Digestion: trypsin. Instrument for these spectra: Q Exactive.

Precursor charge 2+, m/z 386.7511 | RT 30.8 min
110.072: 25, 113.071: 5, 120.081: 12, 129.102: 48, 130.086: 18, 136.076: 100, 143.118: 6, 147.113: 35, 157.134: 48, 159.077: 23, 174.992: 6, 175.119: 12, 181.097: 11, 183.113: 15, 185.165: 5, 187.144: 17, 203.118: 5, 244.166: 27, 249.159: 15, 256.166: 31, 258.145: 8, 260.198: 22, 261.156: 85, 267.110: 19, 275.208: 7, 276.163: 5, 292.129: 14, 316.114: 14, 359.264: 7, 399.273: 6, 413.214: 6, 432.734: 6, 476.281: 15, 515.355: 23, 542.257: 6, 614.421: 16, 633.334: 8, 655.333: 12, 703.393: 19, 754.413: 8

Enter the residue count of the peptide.
Number of residues: 8.

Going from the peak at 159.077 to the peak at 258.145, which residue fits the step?
The match is valine (V): gap 99.068, residue mass 99.068.

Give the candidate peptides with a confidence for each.
SAVGVVLK [secure, 98%]

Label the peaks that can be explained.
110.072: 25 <?>, 113.071: 5 <?>, 120.081: 12 <?>, 129.102: 48 <y1-H2O>, 130.086: 18 <y1-NH3>, 136.076: 100 <?>, 143.118: 6 <?>, 147.113: 35 <y1>, 157.134: 48 <?>, 159.077: 23 <b2>, 174.992: 6 <?>, 175.119: 12 <?>, 181.097: 11 <?>, 183.113: 15 <?>, 185.165: 5 <?>, 187.144: 17 <?>, 203.118: 5 <?>, 244.166: 27 <?>, 249.159: 15 <?>, 256.166: 31 <?>, 258.145: 8 <b3>, 260.198: 22 <y2>, 261.156: 85 <?>, 267.110: 19 <?>, 275.208: 7 <?>, 276.163: 5 <?>, 292.129: 14 <?>, 316.114: 14 <?>, 359.264: 7 <y3>, 399.273: 6 <?>, 413.214: 6 <?>, 432.734: 6 <?>, 476.281: 15 <?>, 515.355: 23 <y5>, 542.257: 6 <?>, 614.421: 16 <y6>, 633.334: 8 <?>, 655.333: 12 <?>, 703.393: 19 <?>, 754.413: 8 <?>

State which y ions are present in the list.
y1, y2, y3, y5 and y6.

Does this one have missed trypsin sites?
Zero.

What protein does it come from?
Sec translocon accessory complex subunit YajC (yajC, S6A4V4, Treponema pedis), residues 90 to 97.